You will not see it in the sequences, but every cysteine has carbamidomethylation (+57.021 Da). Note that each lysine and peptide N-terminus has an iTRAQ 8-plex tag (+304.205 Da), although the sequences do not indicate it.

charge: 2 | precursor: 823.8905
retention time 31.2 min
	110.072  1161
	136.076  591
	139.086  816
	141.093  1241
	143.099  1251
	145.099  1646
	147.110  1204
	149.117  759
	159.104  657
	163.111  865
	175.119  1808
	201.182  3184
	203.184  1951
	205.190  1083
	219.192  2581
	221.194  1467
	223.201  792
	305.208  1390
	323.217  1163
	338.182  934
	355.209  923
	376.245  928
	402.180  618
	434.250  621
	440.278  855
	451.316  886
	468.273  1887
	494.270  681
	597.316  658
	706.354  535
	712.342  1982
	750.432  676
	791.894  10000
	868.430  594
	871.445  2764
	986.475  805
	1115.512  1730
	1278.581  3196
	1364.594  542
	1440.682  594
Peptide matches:
- YEDGVCSLPM(ox)R: 99%
PTMs: oxidation on M10
Formula: C62[13C]7H111N18[15N]O23S2
Calculated mass: 1645.7747 Da
Precursor mass error: -5.0 ppm
Bonds covered: 5 of 10
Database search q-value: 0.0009
Protein: Putative fibrillin-2-like (C7M84_002386, A0A3R7PW33)
Observed mass: 1645.766 Da
Interpreted peaks: 791.894 parent-64^2, 871.445 y8-64, 712.342 b3, 468.273 b1, 175.119 y1, 1115.512 y10-64, 355.209 y3-64, 440.278 a1, 986.475 y9-64, 597.316 b2, 402.180 y3-17, 868.430 b5, 136.076 immonium Y

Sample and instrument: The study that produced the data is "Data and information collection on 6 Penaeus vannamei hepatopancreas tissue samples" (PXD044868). Species of origin: Penaeus vannamei. The proteins were cleaved with trypsin. Source instrument: Q Exactive HF.